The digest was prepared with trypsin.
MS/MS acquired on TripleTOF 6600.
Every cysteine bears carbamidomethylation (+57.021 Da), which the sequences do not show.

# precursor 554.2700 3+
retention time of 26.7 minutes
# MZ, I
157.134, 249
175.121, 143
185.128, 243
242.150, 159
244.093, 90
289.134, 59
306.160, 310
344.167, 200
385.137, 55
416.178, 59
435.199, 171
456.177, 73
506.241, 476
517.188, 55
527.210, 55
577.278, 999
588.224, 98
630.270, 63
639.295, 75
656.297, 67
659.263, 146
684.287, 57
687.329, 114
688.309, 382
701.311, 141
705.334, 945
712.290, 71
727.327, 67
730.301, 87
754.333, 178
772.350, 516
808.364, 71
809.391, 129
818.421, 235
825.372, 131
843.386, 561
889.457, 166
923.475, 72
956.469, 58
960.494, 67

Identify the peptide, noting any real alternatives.
* ALDQSDAAAIQAAEMR, 99%

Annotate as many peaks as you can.
577.28: y5 | 705.33: y6 | 843.39: b9 | 772.35: b8 | 506.24: y4 | 688.31: y6-NH3 | 306.16: y2 | 157.13: a2 | 185.13: b2 | 818.42: y7 | 344.17: y6-H2O^2 | 754.33: b8-H2O | 435.20: y3 | 889.46: y8 | 242.15: internal IQ | 175.12: y1 | 701.31: b7 | 825.37: b9-H2O | 687.33: y6-H2O | 244.09: internal DQ | 960.49: y9 | 630.27: b6 | 289.13: y2-NH3 | 956.47: b10 | 684.29: b7-NH3

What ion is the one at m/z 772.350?
At m/z 772.350 the ion is b8, which denotes the first 8 residues (ALDQSDAA), charge 1+.

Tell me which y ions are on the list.
y1, y2, y3, y4, y5, y6, y7, y8 and y9.

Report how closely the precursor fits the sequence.
The calculated m/z equals 554.2702; accordingly, the error equals -0.3 ppm.

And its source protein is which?
Late embryogenesis abundant protein D-34-like (LOC101501996, A0A1S2XXH2), residues 154 to 169.